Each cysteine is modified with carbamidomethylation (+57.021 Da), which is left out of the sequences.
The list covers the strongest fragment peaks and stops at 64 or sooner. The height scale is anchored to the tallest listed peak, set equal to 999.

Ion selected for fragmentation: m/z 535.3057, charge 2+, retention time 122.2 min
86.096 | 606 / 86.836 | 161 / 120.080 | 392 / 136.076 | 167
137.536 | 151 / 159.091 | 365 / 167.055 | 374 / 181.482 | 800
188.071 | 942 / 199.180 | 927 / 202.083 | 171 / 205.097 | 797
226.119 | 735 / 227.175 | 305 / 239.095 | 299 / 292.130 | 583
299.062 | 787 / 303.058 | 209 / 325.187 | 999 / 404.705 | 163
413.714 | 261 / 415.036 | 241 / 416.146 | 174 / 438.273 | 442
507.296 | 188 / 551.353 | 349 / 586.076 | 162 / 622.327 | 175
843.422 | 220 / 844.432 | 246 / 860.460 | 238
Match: LLPQVLNSW
Estimated probability: 98%
Molecular formula: C51H80N12O13; Error: +0.1 ppm; Bond coverage: 4 of 8; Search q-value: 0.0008; Protein's organism: Homo sapiens; Measured neutral mass: 1068.597 Da; Termini: one end was not made by the enzyme
Fragment ions: immonium L/I (86.096); immonium W (159.091); a2 (199.180); y1 (205.097); b2 (227.175); y2 (292.130); internal PQV (325.187); internal LPQV (438.273); b5 (551.353); y7 (843.422)

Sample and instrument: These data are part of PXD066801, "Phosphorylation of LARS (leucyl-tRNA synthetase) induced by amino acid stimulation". Source species: Homo sapiens. Conditions of this sample: strain: HEK293T; material: cells; genotype: overexpression of FLAG-tagged LARS; extract: anti-FLAG affinity purification, in-gel digest of LARS band. Proteolysis: trypsin. Instrument used: Orbitrap Eclipse.